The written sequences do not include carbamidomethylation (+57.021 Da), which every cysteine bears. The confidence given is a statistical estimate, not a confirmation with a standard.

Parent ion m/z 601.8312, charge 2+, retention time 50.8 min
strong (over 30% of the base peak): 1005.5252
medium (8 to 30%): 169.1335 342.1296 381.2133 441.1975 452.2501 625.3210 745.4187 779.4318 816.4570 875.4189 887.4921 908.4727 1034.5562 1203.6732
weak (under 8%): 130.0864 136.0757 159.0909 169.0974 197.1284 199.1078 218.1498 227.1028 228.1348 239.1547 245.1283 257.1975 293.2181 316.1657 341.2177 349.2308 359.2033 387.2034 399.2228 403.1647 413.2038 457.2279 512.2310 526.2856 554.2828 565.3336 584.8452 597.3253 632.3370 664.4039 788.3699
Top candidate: APFAALSGALER
Confidence: good
PTMs: none | Elemental formula: C54H87N15O16 | Monoisotopic mass: 1201.6455 Da | Mass error: +1.9 ppm | Bond coverage: 5 of 11 | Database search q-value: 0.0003 | Protein: VHS domain-containing protein (CHLRE_06g302600v5, A0A2K3DR27) | Protein positions: 268-279 | Organism: Chlamydomonas reinhardtii | Stretches of unproven order: A1-P2, S7-R12
Fragment assignments:
169.0974	b2
316.1657	b3
387.2034	b4
632.3370	y6
745.4187	y7
816.4570	y8
887.4921	y9
1034.5562	y10

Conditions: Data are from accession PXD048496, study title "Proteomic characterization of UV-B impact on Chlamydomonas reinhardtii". Sampled organism(s): Chlamydomonas reinhardtii. Recorded for this sample: material: cells, membrane-enriched pellet; treatment: UV-B; time: 16 h; medium: High Salt Medium. Proteolysis: trypsin. Mass spectrometer used: Q Exactive HF.